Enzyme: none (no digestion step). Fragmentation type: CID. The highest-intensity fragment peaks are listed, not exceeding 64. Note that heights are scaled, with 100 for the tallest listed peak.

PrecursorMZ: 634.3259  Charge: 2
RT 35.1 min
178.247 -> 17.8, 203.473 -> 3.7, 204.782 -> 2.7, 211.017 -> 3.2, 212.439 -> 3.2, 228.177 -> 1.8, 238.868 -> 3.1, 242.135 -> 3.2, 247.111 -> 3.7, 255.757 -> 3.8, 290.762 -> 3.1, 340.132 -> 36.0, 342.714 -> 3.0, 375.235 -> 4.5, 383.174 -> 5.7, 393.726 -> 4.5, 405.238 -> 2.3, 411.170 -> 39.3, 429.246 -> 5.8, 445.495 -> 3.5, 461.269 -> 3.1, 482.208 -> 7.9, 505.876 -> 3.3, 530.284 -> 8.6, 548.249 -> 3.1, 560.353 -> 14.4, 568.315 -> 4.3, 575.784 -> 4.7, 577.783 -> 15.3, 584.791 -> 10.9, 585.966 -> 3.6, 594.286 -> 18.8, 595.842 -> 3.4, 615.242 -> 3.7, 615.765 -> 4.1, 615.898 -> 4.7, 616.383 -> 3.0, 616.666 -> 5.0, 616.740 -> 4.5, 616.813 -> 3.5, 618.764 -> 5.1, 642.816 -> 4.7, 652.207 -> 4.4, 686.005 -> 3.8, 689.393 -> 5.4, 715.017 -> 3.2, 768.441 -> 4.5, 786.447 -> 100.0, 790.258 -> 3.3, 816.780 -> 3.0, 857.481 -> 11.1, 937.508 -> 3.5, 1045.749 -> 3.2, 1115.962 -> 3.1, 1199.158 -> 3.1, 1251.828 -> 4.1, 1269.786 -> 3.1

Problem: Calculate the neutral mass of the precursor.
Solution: A neutral mass of 1266.637 Da follows from (m/z − 1.00728) × 2.

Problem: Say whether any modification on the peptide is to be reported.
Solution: Yes, it bears cyclisation to pyroglutamate on the N-terminus.

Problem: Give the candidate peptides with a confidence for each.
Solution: (-17.03)-QPMAAPEGKRSL (99%)

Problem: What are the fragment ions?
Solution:
340.132 b3
375.235 y3
383.174 a4
393.726 y7²⁺
411.170 b4
429.246 y8²⁺
482.208 b5
530.284 y10²⁺
560.353 y5
568.315 int PEGKR
689.393 y6
768.441 y7-H2O
786.447 y7
857.481 y8